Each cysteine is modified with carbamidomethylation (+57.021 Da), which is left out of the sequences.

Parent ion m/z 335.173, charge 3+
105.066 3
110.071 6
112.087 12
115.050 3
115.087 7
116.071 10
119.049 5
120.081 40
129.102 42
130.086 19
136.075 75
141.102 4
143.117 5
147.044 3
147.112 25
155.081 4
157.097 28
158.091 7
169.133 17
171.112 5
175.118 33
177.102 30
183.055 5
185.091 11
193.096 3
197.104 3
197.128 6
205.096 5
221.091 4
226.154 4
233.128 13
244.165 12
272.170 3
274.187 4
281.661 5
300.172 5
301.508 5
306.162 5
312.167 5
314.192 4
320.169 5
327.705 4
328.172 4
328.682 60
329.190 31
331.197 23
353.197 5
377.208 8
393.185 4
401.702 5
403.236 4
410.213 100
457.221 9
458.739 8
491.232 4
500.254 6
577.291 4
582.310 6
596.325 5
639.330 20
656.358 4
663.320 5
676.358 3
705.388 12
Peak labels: y1 175.118 | y3 329.190 | y6++ 300.172 | y7 656.358 | y7++ 328.682 | y8++ 410.213 | y9++ 458.739 | y9+++ 306.162 | b2 185.091 | y1-NH3 158.091 | y3-NH3 312.167 | y6-NH3 582.310 | y7-NH3 639.330 | y7-NH3++ 320.169 | y8-NH3++ 401.702 | a2 157.097 | GG internal 115.050 | PG internal 155.081 | YG-CO internal 193.096 | YG internal 221.091 | GGGR internal 328.172 | imm R-NH3 112.087 | imm Y 136.075
Suggested sequence: SPYGGGRPGR
Estimated confidence: very high
Alternative assignments: n/a
From protein: Small ribosomal subunit protein uS4 (RPS9, P46781)
Residues: 163-172
Neutral mass: 1002.497 Da

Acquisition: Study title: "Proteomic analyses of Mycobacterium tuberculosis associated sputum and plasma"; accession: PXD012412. Species in the dataset: Mycobacterium tuberculosis and Homo sapiens. Sample details: extract: FASP tryptic digest. The protease used was trypsin. The peptide ions were fragmented by HCD; the mass spectrometer was Q Exactive.